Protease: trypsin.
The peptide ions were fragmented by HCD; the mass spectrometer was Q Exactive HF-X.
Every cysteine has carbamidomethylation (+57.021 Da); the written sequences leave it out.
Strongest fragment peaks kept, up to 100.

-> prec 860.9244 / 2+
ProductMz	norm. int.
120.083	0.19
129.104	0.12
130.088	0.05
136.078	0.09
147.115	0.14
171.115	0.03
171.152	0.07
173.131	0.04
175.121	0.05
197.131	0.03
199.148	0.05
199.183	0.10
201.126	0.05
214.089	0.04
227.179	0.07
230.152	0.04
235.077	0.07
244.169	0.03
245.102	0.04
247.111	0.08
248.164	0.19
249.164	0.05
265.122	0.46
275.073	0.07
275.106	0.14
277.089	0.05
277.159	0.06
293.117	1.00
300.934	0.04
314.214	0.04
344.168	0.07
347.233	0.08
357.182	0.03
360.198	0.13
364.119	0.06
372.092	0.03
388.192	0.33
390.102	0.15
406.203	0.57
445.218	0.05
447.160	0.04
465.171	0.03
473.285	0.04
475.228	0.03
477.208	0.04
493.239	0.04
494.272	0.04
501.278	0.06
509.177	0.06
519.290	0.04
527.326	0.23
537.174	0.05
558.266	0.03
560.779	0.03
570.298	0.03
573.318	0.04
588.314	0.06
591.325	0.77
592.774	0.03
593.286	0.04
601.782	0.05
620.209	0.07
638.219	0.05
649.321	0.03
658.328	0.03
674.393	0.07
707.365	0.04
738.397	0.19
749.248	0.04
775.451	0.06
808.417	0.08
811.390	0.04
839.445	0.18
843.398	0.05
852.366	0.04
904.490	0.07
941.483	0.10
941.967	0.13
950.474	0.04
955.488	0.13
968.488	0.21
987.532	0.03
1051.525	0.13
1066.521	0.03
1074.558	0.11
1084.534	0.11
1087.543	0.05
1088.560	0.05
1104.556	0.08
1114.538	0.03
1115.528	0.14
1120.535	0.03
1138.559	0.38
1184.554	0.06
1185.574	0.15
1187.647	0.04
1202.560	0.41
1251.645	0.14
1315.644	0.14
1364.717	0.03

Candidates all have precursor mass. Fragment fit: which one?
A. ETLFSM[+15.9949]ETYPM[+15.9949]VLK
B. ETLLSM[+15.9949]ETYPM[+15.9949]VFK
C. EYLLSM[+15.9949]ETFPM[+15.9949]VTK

Selected: C, EYLLSM[+15.9949]ETFPM[+15.9949]VTK.

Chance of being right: 99%
Explained peaks: 120.083 [Imm-F], 129.104 [y1-H2O], 130.088 [y1-NH3], 136.078 [Imm-Y], 147.115 [y1], 173.131 [int(LS-CO)], 199.183 [int(LL-CO)], 201.126 [int(LS)], 227.179 [int(LL)], 230.152 [y2-H2O], 235.077 [int(SM[+15.9949])], 248.164 [y2], 249.164 [int(YL-CO)], 265.122 [a2], 275.106 [b2-H2O], 277.089 [int(M[+15.9949]E)], 277.159 [int(YL)], 293.117 [b2], 314.214 [int(LLS)], 344.168 [int(PM[+15.9949]V)], 347.233 [y3], 364.119 [int(SM[+15.9949]E)], 388.192 [b3-H2O], 406.203 [b3], 445.218 [int(PM[+15.9949]VT)], 465.171 [int(SM[+15.9949]ET)], 475.228 [int(ETFP)], 477.208 [int(LSM[+15.9949]E)], 494.272 [y4], 501.278 [b4-H2O], 519.290 [b4], 527.326 [y5-CH4SO], 558.266 [y9^2], 573.318 [y5-H2O], 588.314 [b5-H2O], 591.325 [y5], 592.774 [y10-H2O^2], 601.782 [y10^2], 649.321 [y11-H2O^2], 658.328 [y11^2], 674.393 [y6-CH4SO], 738.397 [y6], 839.445 [y7], 904.490 [y8-CH4SO], 950.474 [y8-H2O], 968.488 [y8], 1051.525 [y9-CH4SO], 1066.521 [b9-CH4SO], 1115.528 [y9], 1138.559 [y10-CH4SO], 1184.554 [y10-H2O], 1202.560 [y10], 1251.645 [y11-CH4SO], 1315.644 [y11]